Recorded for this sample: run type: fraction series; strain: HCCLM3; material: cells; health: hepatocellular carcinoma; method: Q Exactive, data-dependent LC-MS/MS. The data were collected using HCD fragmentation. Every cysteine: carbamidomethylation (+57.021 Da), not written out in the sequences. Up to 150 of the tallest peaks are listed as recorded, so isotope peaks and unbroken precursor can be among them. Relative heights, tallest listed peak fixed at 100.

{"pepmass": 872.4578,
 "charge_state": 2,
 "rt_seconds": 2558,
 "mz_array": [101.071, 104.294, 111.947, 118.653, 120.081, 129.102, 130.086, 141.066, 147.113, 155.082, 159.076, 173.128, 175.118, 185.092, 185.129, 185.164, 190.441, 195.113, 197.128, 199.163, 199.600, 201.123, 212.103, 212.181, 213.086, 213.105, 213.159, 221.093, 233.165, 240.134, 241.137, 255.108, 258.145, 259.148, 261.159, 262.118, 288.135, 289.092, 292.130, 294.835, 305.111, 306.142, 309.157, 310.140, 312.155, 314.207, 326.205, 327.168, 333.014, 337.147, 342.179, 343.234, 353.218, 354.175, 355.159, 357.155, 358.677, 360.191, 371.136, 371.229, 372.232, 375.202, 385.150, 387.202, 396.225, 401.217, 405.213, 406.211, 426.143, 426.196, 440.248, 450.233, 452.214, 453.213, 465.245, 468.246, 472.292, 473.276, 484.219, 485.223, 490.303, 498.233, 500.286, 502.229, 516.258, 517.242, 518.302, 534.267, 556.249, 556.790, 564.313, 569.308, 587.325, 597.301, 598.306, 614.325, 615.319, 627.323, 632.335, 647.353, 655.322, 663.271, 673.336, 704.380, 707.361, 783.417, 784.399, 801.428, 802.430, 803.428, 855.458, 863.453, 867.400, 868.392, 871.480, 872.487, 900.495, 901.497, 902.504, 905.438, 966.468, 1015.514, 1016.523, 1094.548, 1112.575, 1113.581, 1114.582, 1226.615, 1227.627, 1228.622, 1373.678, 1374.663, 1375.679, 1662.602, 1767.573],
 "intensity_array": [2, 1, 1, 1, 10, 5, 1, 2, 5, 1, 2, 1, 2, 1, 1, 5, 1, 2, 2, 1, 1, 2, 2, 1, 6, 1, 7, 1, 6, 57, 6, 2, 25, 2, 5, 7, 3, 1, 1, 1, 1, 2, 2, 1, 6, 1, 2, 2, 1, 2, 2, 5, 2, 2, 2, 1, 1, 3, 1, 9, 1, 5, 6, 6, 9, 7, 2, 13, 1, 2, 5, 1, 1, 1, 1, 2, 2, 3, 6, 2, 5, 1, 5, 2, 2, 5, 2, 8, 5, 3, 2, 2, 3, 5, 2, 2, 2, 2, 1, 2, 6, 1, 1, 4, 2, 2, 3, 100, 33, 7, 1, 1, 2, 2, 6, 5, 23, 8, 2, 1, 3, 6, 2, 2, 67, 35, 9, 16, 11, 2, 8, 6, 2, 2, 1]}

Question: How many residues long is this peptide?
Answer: Residues: 16.

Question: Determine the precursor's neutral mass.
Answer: 1742.901 Da, from (m/z − 1.00728) × 2.

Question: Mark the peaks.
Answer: 147.113 y1 +K, 406.211 y3 +CV, 534.267 y4 +Q, 647.353 y5 +L, 704.380 y6 +G, 801.428 y7 +P, 900.495 y8 +V, 1015.514 y9 +D, 1112.575 y10 +P, 556.790 y10++, 1226.615 y11 +N, 1373.678 y12 +F, 159.076 b2 +GT, 258.145 b3 +V, 371.229 b4 +L, 518.302 b5 +F, 632.335 b6 +N, 129.102 y1-H2O, 130.086 y1-NH3, 516.258 y4-H2O, 517.242 y4-NH3, 784.399 y7-NH3, 141.066 b2-H2O, 240.134 b3-H2O, 353.218 b4-H2O, 500.286 b5-H2O, 614.325 b6-H2O, 615.319 b6-NH3, 343.234 a4, 490.303 a5, 863.453 precursor-H2O++, 155.082 PG internal, 173.128 TV-CO internal, 185.092 PD-CO internal, 185.164 VL-CO internal, 197.128 VP internal, 201.123 TV internal, 212.103 NP internal, 213.086 PD internal, 213.159 VL internal, 233.165 LF-CO internal, 261.159 LF internal, 262.118 FN internal, 312.155 PDV internal, 314.207 TVL internal, 375.202 LFN internal, 396.225 PGLQ internal, 426.196 NPDV internal, 556.249 PGLQC internal, 655.322 PGLQCV internal, 101.071 immonium Q, 120.081 immonium F, 241.137 b3-H2O M+1, 259.148 b3 M+1, 372.232 b4 M+1, 802.430 y7 M+1, 803.428 y7 M+2, 901.497 y8 M+1, 902.504 y8 M+2, 1016.523 y9 M+1, 1113.581 y10 M+1, 1114.582 y10 M+2, 1227.627 y11 M+1, 1228.622 y11 M+2

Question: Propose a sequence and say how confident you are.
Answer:
#1 GTVLFNPDVPGLQCVK (confidence 0.99)

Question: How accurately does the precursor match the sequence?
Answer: Since the calculated m/z is 872.4585, the error works out to -0.9 ppm.

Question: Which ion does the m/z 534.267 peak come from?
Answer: That peak, m/z 534.267, is y4: the last 4 residues (QCVK), charge 1+.

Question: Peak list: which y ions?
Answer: y1, y3, y4, y5, y6, y7, y8, y9, y10, y11 and y12.

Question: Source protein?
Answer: Nuclear receptor subfamily 0 group B member 1 (NR0B1, P51843), residues 383 to 398.